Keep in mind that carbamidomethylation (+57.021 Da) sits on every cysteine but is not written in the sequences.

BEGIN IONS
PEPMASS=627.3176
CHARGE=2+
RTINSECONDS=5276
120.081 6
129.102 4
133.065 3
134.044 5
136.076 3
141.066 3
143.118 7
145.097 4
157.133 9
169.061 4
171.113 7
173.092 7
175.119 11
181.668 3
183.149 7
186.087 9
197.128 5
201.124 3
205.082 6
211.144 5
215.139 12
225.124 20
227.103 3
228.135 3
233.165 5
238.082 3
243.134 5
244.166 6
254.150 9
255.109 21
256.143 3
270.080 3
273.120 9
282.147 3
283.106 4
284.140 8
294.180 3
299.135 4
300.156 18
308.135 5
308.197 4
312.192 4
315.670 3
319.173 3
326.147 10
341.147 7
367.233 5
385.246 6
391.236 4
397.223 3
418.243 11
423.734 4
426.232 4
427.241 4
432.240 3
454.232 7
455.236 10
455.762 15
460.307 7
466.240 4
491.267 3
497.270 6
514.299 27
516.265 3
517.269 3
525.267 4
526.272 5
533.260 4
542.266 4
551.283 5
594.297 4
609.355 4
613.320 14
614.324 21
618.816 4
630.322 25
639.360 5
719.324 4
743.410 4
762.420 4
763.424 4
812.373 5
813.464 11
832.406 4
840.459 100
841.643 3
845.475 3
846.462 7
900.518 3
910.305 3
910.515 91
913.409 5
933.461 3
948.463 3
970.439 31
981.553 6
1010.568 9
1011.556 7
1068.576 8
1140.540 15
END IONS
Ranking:
1) IGLGTW[+31.9898]QFGSR: 40%
Observed mass: 1252.621 Da
Peaks accounted for: 120.081 = imm(F); 143.118 = a2; 171.113 = b2; 175.119 = y1; 319.173 = y3; 466.240 = y4; 533.260 = y9-H2O(2+); 542.266 = y9(2+); 594.297 = y5; 812.373 = y6; 913.409 = y7; 970.439 = y8; 1140.540 = y10

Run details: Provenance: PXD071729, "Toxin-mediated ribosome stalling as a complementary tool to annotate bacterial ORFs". Sample source (organism): Mycobacterium tuberculosis H37Rv. Digestion was done with trypsin. Instrument of acquisition: Orbitrap Eclipse.